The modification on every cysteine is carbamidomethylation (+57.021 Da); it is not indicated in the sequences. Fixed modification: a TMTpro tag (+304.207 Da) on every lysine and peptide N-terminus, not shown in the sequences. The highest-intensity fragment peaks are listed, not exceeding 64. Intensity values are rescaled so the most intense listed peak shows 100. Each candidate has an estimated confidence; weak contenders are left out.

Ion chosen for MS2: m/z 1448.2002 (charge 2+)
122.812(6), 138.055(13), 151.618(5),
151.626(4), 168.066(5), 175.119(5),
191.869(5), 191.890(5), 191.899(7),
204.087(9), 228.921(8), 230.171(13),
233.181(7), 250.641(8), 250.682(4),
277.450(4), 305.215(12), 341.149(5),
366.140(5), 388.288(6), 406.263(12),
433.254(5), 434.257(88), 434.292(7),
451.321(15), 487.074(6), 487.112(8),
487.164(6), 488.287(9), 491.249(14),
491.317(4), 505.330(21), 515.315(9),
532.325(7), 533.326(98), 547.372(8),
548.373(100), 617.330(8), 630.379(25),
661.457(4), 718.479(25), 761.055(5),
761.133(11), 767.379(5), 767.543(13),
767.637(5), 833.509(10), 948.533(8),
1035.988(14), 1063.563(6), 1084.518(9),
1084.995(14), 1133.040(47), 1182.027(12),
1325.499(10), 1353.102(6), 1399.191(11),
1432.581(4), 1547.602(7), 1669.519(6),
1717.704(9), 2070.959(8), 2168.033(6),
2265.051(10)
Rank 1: EVPPPPVEES(ph)EEEDDDGLPK
Confidence: 99%
Molecular formula: C110[13C]14H194N23[15N]4O49P; Mass error: +8.7 ppm; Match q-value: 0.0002; Species: Mus musculus; Order taken from the database: P4-E13
Ions assigned: {"tag ion": 305.22, "a1": 406.26, "b1": 434.26, "y1-NH3": 434.29, "y1": 451.32, "PPPPV internal": 488.29, "a2": 505.33, "b2-H2O": 515.32, "b2": 533.33, "y2": 548.37, "PPPPVE internal": 617.33, "b3": 630.38, "y3": 661.46, "y4": 718.48, "y5": 833.51, "y6": 948.53, "y16-H3PO4^2": 1035.99, "y7": 1063.56, "y17-H3PO4^2": 1084.52, "y18-H3PO4^2": 1133.04, "y18^2": 1182.03, "precursor-H3PO4^2": 1399.19, "y16-H3PO4": 2070.96, "y17-H3PO4": 2168.03}

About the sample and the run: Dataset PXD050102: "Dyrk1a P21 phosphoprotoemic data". Organism(s): Mus musculus. Experimental condition: material: whole brain; time: postnatal day 21; extract: phosphopeptide immunoaffinity enrichment. Digestion enzyme: trypsin. These are HCD spectra acquired on Orbitrap Fusion.